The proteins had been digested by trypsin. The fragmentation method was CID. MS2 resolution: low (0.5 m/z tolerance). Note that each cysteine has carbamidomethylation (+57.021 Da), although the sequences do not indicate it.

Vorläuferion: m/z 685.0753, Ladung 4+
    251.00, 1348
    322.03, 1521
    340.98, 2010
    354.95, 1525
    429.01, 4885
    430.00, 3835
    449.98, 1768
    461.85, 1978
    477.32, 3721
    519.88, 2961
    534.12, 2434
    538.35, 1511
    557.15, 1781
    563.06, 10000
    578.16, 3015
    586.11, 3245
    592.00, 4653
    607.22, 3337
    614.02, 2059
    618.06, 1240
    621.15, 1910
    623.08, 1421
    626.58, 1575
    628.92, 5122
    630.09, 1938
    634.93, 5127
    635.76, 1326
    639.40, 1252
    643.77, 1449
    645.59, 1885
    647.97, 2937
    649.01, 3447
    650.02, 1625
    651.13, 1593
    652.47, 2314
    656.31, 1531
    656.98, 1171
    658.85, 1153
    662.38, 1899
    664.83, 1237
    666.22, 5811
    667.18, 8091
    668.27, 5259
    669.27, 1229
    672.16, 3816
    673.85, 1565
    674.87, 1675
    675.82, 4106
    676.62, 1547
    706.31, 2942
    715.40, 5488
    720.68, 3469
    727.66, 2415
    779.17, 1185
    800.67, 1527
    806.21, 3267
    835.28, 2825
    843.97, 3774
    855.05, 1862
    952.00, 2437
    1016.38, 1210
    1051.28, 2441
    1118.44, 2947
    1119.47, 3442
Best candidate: RGETPQPRPGHTDQESEEQQQFR
Confidence: 0.99
Modified residues: none
Elemental formula: C112H173N39O42
Mass error: +4.4 ppm
Neutral mass: 2736.272 Da
Order not fixed by the main ion series: R1-R8, P9-H11, T12-D13, Q14-E15, F22-R23
Annotated peaks:
- 322.03: y2
- 578.16: y4
- 706.31: y5
- 835.28: y6
- 1051.28: y8
- 461.85: b8^2
- 607.22: b11^2
- 715.40: b13^2
- 477.32: b13^3
- 843.97: b15^2
- 563.06: b15^3
- 592.00: b16^3
- 952.00: b17^2
- 1016.38: b18^2
- 720.68: b19^3
- 806.21: b21^3
- 649.01: b12-H2O^2